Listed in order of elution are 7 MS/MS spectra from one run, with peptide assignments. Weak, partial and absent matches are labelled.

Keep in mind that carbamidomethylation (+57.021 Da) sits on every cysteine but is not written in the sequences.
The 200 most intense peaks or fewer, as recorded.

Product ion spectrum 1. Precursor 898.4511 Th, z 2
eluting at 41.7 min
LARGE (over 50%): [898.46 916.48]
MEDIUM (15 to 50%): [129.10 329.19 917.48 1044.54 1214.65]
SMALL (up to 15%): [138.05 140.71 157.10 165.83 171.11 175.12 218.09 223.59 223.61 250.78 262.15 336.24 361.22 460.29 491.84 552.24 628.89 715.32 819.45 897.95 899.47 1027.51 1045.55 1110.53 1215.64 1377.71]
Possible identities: {"GVSSSYGLQPSNSAVVSR selected as M+1": "very strong, 99%"}
Modified residues: none
Fragment ions: 916.48 y9; 917.48 y9 M+1; 1044.54 y10; 1214.65 y12; 129.10 a2; 175.12 y1; 1027.51 y10-NH3; 897.95 prec²⁺; 1377.71 y13; 262.15 y2; 1045.55 y10 M+1; 171.11 GL internal; 157.10 b2; 460.29 y4; 361.22 y3

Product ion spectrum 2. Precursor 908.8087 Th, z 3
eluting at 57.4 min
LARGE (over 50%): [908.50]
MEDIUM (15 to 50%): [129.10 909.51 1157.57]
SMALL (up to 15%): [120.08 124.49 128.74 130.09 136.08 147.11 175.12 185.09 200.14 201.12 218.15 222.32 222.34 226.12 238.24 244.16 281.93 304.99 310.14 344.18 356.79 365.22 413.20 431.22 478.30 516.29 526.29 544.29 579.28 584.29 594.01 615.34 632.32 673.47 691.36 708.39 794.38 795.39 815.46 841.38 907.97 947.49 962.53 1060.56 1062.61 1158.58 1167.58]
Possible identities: {"KATGSAVSIFVYDVKPGAEEQTQVAK selected as M+1": "strong, 90%"}
Modified residues: none
Fragment ions: 129.10 y1-H2O; 1157.57 y11; 1158.58 y11 M+1; 120.08 immonium F; 147.11 y1; 136.08 immonium Y; 962.53 b10; 615.34 b7; 218.15 y2; 226.12 PGA internal; 201.12 y2-NH3; 815.46 b9; 200.14 b2; 130.09 y1-NH3; 579.28 y11²⁺

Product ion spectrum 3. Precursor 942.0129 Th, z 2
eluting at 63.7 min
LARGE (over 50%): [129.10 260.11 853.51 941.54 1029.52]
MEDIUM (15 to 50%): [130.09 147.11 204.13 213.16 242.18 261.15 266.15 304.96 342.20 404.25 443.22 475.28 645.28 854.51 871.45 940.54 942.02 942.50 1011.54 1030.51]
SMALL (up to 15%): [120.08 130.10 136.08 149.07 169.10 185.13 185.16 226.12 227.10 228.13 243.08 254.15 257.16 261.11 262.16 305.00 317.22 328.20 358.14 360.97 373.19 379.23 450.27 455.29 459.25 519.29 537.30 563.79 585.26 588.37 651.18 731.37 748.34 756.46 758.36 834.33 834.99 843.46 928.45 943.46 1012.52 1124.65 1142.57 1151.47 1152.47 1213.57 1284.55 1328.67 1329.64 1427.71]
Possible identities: {"KGAADSDLLASPPAIASLGK selected as M+1": "very strong, 99%"}
Modified residues: none
Fragment ions: 129.10 y1-H2O; 853.51 y9; 1029.52 b11; 204.13 y2; 854.51 y9 M+1; 404.25 y4; 147.11 y1; 871.45 b9; 443.22 b5; 266.15 PPA internal; 342.20 DLL internal; 475.28 y5; 645.28 b7; 130.09 y1-NH3; 317.22 y3; 1124.65 y12; 758.36 b8; 379.23 PPAI internal; 537.30 PPAIAS internal; 563.79 b12²⁺; 328.20 b4; 588.37 y6; 731.37 b16-NH3²⁺; 756.46 y8; 130.10 y1-H2O M+1; 450.27 PPAIA internal; 257.16 b3; 169.10 b2-NH3

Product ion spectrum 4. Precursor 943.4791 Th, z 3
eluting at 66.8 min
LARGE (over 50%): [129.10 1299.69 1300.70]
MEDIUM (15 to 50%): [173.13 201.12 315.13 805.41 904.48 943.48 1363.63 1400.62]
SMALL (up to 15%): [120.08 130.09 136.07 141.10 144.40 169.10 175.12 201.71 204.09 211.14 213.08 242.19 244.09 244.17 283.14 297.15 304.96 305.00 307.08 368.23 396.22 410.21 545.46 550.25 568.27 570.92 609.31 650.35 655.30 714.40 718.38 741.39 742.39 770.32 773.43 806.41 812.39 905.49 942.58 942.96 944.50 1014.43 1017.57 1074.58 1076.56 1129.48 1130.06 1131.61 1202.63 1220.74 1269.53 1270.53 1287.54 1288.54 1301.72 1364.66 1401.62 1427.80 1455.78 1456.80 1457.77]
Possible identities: {"SLETHSDLMDSALKPANLVSTSQNLR selected as M+1": "very strong, 99%"}
Modified residues: none
Fragment ions: 1299.69 y12; 1300.70 y12 M+1; 805.41 y7; 904.48 y8; 173.13 a2; 201.12 b2; 1400.62 b13; 175.12 y1; 1287.54 b12; 1202.63 y11; 1131.61 y10; 1017.57 y9; 905.49 y8 M+1; 1270.53 b12-H2O M+1; 396.22 PANL internal; 169.10 PA internal; 1129.48 b10; 806.41 y7 M+1; 283.14 PAN internal; 1401.62 b13 M+1; 1269.53 b12-H2O; 655.30 b6; 1014.43 b9; 550.25 b5-H2O; 718.38 y6; 141.10 PA-CO internal; 650.35 y12²⁺; 1288.54 b12 M+1; 714.40 y13²⁺; 568.27 b5; 1427.80 y13; 242.19 LK internal; 770.32 b7

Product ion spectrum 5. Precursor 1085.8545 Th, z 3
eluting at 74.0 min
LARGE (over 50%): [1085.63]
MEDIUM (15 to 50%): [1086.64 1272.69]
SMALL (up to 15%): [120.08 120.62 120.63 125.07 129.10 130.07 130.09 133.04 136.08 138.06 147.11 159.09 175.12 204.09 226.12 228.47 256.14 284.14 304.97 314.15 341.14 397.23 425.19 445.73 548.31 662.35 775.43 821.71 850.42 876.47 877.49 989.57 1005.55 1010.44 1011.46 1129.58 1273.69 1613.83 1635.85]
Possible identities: {"WTHPQSLCPENSGATTDVPWITLNSSVQK selected as M+2": "strong, 90%"}
Modified residues: only the fixed ones
Fragment ions: 1272.69 y11; 1273.69 y11 M+1; 876.47 y8; 1010.44 b8; 129.10 y1-H2O; 284.14 PW internal; 989.57 y9; 147.11 y1; 256.14 PW-CO internal; 425.19 b3; 159.09 immonium W; 775.43 y7; 850.42 b7; 226.12 PQ internal; 662.35 y6; 548.31 y5; 341.14 PEN internal; 130.09 y1-NH3; 133.04 immonium C(cam)

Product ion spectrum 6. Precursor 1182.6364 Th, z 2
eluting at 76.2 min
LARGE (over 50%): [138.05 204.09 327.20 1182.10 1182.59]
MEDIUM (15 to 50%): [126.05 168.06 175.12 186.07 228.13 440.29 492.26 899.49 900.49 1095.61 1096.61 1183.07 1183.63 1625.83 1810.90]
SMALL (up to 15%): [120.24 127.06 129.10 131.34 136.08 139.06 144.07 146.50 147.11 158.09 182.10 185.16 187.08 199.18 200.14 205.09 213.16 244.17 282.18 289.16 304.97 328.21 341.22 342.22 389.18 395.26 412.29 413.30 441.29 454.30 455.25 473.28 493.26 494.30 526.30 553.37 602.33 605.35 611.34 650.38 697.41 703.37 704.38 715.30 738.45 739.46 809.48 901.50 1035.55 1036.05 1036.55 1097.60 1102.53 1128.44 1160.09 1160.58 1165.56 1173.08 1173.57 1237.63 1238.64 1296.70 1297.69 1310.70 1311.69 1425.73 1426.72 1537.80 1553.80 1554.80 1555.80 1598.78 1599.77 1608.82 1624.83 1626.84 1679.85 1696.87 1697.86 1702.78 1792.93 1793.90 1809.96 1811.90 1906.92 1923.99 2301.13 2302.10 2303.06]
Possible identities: {"VINIINAAQEN[Deamidated]SPVPVTEALNR selected as M+1": "moderate, 75%", "VINIINAAQ[Deamidated]ENSPVPVTEALNR selected as M+1": "very weak, 15%"}
Fragment ions (top candidate): 327.20 b3; 899.49 y8; 900.49 y8 M+1; 1810.90 y17; 1625.83 y15; 440.29 b4; 175.12 y1; 1096.61 y10 M+1; 1095.61 y10; 228.13 IN internal; 412.29 a4; 703.37 y6; 1554.80 y14; 1426.72 y13; 1297.69 y12; 200.14 IN-CO internal; 1696.87 y16; 213.16 b2; 341.22 INI internal; 185.16 a2; 473.28 y4; 328.21 b3 M+1; 289.16 y2; 1811.90 y17 M+1; 704.38 y6 M+1; 1923.99 y18; 738.45 b7; 441.29 b4 M+1; 1626.84 y15 M+1; 809.48 b8; 901.50 y8 M+2; 602.33 y5; 1555.80 y14 M+1; 611.34 PVTEAL internal; 454.30 INII internal; 650.38 b6-NH3; 553.37 b5; 1906.92 y18-NH3; 494.30 PVPVT internal; 158.09 y1-NH3; 413.30 a4 M+1

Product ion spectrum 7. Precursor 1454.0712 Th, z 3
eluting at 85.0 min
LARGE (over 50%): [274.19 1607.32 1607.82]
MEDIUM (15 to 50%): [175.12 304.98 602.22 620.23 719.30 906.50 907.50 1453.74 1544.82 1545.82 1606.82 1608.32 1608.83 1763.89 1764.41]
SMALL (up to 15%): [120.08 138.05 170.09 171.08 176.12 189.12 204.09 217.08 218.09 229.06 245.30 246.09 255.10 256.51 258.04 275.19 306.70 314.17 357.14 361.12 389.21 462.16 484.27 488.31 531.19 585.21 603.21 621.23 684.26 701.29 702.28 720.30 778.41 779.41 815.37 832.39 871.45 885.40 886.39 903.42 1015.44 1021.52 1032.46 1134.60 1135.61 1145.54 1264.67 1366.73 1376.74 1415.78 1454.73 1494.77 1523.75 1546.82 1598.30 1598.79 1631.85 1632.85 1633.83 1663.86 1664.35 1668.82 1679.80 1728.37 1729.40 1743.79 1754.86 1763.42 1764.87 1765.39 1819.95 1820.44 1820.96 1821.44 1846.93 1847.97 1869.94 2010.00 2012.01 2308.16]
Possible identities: {"NMDTSAVLAEIPAGPGREPVQ[Deamidated]TLYSQSPALELDKFLEDVR selected as M+2": "strong, 85%"}
Modified residues: deamidation on Q21
Fragment ions: 274.19 y2; 1607.32 y29²⁺; 1607.82 y29²⁺ M+1; 906.50 y7; 1545.82 y13 M+1; 907.50 y7 M+1; 1608.32 y29²⁺ M+2; 719.30 b7; 620.23 b6; 1544.82 y13; 602.22 b6-H2O; 1763.89 y32²⁺; 1608.83 y29²⁺ M+3; 175.12 y1; 702.28 b7-NH3; 1032.46 b10; 1820.44 y33²⁺; 246.09 b2; 1631.85 y14; 1820.96 y33²⁺ M+1; 778.41 y6; 218.09 a2; 832.39 b8; 903.42 b9; 603.21 b6-NH3; 701.29 b7-H2O; 1664.35 y30²⁺ M+1; 1546.82 y13 M+2; 1632.85 y14 M+1; 1134.60 y9; 389.21 y3; 1869.94 y34²⁺; 531.19 b5-H2O; 1494.77 y26²⁺; 1021.52 y8; 1663.86 y30²⁺; 361.12 b3; 720.30 b7 M+1; 275.19 y2 M+1; 1728.37 y31²⁺; 1598.79 y29-H2O²⁺ M+1; 462.16 b4; 1145.54 b11; 815.37 b8-NH3; 1846.93 y16; 886.39 b9-NH3; 1015.44 b10-NH3; 1135.61 y9 M+1; 1376.74 y11; 2010.00 y17; 1754.86 y32-H2O²⁺; 1598.30 y29-H2O²⁺; 120.08 immonium F; 314.17 LAE internal; 229.06 b2-NH3; 217.08 DT internal; 779.41 y6 M+1; 871.45 y15-H2O²⁺; 885.40 b9-H2O; 176.12 y1 M+1

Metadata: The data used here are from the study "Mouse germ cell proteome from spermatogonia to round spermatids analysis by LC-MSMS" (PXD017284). Sample species: Mus musculus. Peptides were generated by digestion with trypsin. The peptide ions were fragmented by HCD; the mass spectrometer was Q Exactive HF.